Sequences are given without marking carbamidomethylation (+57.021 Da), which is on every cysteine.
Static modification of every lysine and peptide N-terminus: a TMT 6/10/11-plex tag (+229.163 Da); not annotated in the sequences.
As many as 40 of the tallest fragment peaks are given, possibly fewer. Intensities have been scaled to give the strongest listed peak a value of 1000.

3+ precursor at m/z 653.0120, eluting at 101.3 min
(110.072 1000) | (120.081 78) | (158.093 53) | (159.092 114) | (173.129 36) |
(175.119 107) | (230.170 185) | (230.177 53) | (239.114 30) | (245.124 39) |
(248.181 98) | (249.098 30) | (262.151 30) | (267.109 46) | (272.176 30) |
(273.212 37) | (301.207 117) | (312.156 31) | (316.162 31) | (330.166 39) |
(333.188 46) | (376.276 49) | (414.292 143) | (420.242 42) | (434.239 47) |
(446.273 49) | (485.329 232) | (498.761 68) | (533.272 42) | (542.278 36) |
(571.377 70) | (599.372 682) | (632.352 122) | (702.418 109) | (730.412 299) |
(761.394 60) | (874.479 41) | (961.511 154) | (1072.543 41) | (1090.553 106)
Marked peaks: 175.119 -> y1 +R; 262.151 -> y2 +S; 333.188 -> y3 +A; 446.273 -> y4 +L; 632.352 -> y5 +W; 761.394 -> y6 +E; 874.479 -> y7 +L; 961.511 -> y8 +S; 1090.553 -> y9 +E; 301.207 -> b1 +A; 414.292 -> b2 +L; 485.329 -> b3 +A; 599.372 -> b4 +N; 730.412 -> b5 +M; 434.239 -> b6++ +H; 498.761 -> b7++ +E; 542.278 -> b8++ +S; 158.093 -> y1-NH3; 245.124 -> y2-NH3; 316.162 -> y3-NH3; 1072.543 -> y9-H2O; 533.272 -> b8-H2O++; 273.212 -> a1; 571.377 -> a4; 702.418 -> a5; 239.114 -> int. HE-CO; 249.098 -> int. HE-H2O; 267.109 -> int. HE; 312.156 -> int. ESL-H2O; 330.166 -> int. ESL; 110.072 -> Imm-H; 159.092 -> Imm-W; 230.170 -> intact tag
Sequence: ALANMHESLEWLASR
Match probability: 99%
Also possible: -
Modifications: only the fixed ones | Formula: C83[13C]4H138N23[15N]O25S | Matched intensity: 92% | Backbone bonds with an ion: 14 of 14 | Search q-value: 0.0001 | Protein match: Exocyst complex component 4 (EXOC4, Q96A65) | Protein positions: 709-723 | Taxon: Homo sapiens | Residues whose order the peaks leave open: none

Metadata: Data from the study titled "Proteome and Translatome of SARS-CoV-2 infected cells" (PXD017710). Species sampled: Homo sapiens. Sample conditions: run type: fraction series; material: cells; fraction: 8. The digestion used trypsin. Acquisition details: instrument Q Exactive HF, fragmentation HCD.